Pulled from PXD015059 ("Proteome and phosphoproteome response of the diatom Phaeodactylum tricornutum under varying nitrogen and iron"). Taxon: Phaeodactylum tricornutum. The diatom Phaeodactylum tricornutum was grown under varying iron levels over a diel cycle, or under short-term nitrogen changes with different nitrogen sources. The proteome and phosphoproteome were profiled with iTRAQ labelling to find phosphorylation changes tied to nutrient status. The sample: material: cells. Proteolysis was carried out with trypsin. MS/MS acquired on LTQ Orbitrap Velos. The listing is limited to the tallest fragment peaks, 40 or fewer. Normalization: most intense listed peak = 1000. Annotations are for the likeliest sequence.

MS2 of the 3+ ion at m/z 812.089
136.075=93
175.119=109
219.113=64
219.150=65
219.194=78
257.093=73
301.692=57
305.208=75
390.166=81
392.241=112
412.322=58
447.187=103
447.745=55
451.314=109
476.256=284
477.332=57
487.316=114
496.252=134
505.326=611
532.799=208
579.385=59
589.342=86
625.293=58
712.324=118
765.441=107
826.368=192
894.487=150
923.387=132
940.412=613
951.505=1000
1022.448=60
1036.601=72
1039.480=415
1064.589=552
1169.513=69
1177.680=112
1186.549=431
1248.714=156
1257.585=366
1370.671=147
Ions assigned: b6 = 951.505; y8 = 940.412; b2 = 505.326; b7 = 1064.589; y10 = 1186.549; y9 = 1039.480; y11 = 1257.585; y7 = 826.368; b9 = 1248.714; b5 = 894.487; y12 = 1370.671; y4 = 496.252; y8-NH3 = 923.387; y6 = 712.324; b2-H2O = 487.316; b8 = 1177.680; b1 = 392.241; y1 = 175.119; b4 = 765.441; internal-PYEG = 447.187; Imm-Y = 136.075; internal-PYE = 390.166; a7 = 1036.601; y10-NH3 = 1169.513; internal-AF = 219.113; y9-NH3 = 1022.448; y5 = 625.293; a2 = 477.332
Putative peptide: [iTRAQ8plex]-SIPYEGILAFVNNSESFSR
Chance of being right: 0.99
Mods: an iTRAQ 8-plex tag on the N-terminus
Calculated monoisotopic mass: 2433.2483 Da
Intensity explained: 84%
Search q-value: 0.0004
Residues the ladder does not order: P3-Y4, S16-S18